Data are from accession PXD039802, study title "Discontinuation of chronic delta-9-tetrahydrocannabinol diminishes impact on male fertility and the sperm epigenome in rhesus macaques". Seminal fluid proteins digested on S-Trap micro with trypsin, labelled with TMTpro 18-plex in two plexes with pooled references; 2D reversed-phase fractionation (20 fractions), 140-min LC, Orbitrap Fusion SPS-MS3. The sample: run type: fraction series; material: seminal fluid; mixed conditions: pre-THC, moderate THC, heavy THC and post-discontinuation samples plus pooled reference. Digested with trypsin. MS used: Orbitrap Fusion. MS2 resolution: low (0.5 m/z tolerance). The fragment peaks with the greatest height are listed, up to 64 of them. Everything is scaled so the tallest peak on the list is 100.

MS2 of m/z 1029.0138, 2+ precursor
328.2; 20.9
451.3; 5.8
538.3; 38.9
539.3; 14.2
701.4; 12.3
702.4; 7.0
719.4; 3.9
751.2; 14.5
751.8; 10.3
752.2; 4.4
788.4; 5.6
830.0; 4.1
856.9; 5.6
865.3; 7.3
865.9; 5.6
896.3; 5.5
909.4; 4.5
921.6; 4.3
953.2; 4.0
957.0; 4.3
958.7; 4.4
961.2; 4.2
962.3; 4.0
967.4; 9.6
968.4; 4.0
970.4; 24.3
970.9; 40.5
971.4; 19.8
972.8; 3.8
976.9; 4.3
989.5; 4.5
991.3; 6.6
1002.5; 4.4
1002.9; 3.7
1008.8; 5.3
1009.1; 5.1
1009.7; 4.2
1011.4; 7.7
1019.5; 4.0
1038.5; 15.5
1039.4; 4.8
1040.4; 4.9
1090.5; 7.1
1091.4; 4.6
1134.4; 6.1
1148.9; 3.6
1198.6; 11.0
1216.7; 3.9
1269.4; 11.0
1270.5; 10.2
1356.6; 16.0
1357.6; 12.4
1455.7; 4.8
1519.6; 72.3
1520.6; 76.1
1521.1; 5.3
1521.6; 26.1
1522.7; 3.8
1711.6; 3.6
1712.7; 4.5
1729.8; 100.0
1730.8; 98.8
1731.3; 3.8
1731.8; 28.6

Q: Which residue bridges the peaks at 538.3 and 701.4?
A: It works out to 163.1, which fits tyrosine (Y) (residue mass 163.1).

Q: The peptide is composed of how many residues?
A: 16 amino acid residues.

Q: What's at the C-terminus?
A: Residue: valine (V).

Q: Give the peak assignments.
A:
328.2,y3
538.3,y5
539.3,y5 M+1
701.4,y6
702.4,y6 M+1
788.4,y7
896.3,b5
967.4,b6
968.4,b6 M+1
1019.5,y9
1038.5,b7
1039.4,b7 M+1
1090.5,y10
1091.4,y10 M+1
1198.6,b8
1269.4,b9
1270.5,b9 M+1
1356.6,b10
1357.6,b10 M+1
1519.6,b11
1520.6,b11 M+1
1712.7,b13-NH3
1729.8,b13
1730.8,b13 M+1

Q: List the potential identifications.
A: (tmtpro)-NM(ox)C(cam)GLAAC(cam)ASYPIPLV 99%

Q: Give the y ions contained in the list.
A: y3, y5, y6, y7, y9 and y10.

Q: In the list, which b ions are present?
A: b5, b6, b7, b8, b9, b10, b11 and b13.

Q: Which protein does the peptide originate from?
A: Pro-cathepsin H (CTSH, F6R7P5), residues 320 to 335 (shared; other genes: 1).